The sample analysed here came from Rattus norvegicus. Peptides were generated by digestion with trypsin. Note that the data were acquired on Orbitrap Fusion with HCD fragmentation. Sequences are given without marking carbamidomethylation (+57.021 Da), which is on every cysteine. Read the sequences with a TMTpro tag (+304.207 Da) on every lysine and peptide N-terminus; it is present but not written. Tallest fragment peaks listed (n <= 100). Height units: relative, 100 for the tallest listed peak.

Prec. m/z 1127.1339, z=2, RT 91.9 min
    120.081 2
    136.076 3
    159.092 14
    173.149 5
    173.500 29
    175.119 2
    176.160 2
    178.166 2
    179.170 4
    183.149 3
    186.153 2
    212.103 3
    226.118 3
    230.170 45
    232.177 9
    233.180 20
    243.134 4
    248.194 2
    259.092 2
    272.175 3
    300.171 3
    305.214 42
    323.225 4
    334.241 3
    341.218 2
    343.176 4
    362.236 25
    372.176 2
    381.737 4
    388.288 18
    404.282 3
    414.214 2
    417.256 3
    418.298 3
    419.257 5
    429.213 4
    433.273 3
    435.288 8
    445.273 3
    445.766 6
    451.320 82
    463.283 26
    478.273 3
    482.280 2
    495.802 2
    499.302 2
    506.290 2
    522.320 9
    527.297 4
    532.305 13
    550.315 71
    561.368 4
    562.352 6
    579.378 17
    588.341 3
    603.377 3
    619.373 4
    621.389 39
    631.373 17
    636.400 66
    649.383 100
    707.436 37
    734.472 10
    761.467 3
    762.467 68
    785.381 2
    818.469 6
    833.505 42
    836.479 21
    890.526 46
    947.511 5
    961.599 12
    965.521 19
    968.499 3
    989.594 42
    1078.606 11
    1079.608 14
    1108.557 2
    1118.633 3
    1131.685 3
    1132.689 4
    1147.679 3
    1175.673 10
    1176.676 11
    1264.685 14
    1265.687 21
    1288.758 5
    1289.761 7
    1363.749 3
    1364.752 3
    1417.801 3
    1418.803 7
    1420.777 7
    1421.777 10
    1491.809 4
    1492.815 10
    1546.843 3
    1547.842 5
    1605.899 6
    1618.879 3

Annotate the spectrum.
451.320: y1+ +K | 579.378: y2+ +Q | 636.400: y3+ +G | 707.436: y4+ +A | 836.479: y5+ +E | 965.521: y6+ +E | 1078.606: y7+ +L | 1264.685: y8+ +W | 1363.749: y9+ +V | 1420.777: y10+ +G | 1491.809: y11+ +A | 362.236: b1+ +G | 463.283: b2+ +T | 550.315: b3+ +S | 649.383: b4+ +V | 762.467: b5+ +I | 833.505: b6+ +A | 890.526: b7+ +G | 989.594: b8+ +V | 1175.673: b9+ +W | 1288.758: b10+ +L | 1417.801: b11+ +E | 1546.843: b12+ +E | 561.368: y2-H2O+ | 562.352: y2-NH3+ | 619.373: y3-NH3+ | 818.469: y5-H2O+ | 947.511: y6-H2O+ | 445.273: b2-H2O+ | 532.305: b3-H2O+ | 631.373: b4-H2O+ | 334.241: a1+ | 435.288: a2+ | 522.320: a3+ | 621.389: a4+ | 734.472: a5+ | 961.599: a8+ | 1147.679: a9+ | 1118.633: precursor-NH3++ | 243.134: internal LE | 259.092: internal EE | 272.175: internal WL-CO | 300.171: internal WL | 341.218: internal VIAG | 343.176: internal GVW | 372.176: internal LEE | 414.214: internal AGVW | 429.213: internal WLE | 159.092: W immonium | 305.214: cleaved tag | 1079.608: y7+ 13C | 1176.676: b9+ 13C | 1265.687: y8+ 13C | 1289.761: b10+ 13C | 1364.752: y9+ 13C | 1421.777: y10+ 13C | 1547.842: b12+ 13C

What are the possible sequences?
1. GTSVIAGVWLEEAGQK [0.99]

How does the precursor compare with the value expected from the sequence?
From the calculated m/z, 1127.1404, an error of -5.7 ppm follows.